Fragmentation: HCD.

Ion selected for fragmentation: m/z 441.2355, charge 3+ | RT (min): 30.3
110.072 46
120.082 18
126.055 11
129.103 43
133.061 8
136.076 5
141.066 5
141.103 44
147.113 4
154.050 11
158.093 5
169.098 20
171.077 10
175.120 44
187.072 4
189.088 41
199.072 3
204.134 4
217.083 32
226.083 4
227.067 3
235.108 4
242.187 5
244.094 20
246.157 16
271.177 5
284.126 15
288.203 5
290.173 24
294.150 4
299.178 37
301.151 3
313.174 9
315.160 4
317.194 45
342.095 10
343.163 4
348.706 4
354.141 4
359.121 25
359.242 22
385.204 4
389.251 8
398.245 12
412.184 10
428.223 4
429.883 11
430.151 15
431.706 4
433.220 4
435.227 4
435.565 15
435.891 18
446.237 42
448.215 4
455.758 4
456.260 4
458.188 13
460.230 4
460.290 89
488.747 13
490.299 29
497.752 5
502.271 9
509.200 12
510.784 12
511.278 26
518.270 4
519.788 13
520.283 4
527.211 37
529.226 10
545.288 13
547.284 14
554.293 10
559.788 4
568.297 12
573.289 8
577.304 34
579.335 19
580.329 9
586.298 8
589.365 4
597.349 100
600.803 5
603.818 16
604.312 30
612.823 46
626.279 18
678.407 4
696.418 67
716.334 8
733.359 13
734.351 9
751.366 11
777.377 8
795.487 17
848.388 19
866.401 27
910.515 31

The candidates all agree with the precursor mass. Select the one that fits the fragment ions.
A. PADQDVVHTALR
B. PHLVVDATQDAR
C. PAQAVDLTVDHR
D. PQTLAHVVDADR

Candidate A: PADQDVVHTALR. A count of matched b and y ions gives 20 for A, 3 for B, 5 for C and 3 for D.

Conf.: 99%
Peak labels:
y_1: 175.120
y_2: 288.203
y_3: 359.242
y_4: 460.290
y_5: 597.349
y_5++: 299.178
y_6: 696.418
y_7: 795.487
y_7++: 398.245
y_8: 910.515
y_8++: 455.758
y_9++: 519.788
y_10++: 577.304
y_10+++: 385.204
y_11++: 612.823
b_2: 169.098
b_3: 284.126
b_4: 412.184
b_5: 527.211
b_6: 626.279
b_8++: 431.706
y_1-NH3: 158.093
y_2-NH3: 271.177
y_5-H2O: 579.335
y_5-H2O++: 290.173
y_6-H2O: 678.407
y_9-H2O++: 510.784
y_9-NH3++: 511.278
y_10-H2O++: 568.297
y_11-H2O++: 603.818
y_11-NH3++: 604.312
b_5-H2O: 509.200
a_2: 141.103
p-H2O+++: 435.227
AD internal: 187.072
DQ internal: 244.094
QDV internal: 343.163
DQD internal: 359.121
DQDV internal: 458.188
immonium H: 110.072
y_8++ M+1: 456.260
Probably co-isolated: SELKDFGTEAAR, charge 3, m/z 441.89; its peaks: b_2 217.083, y_2 246.157, y_3 317.194, y_4 446.237, y_5 547.284, b_5 573.289, b_7 777.377, y_8 866.401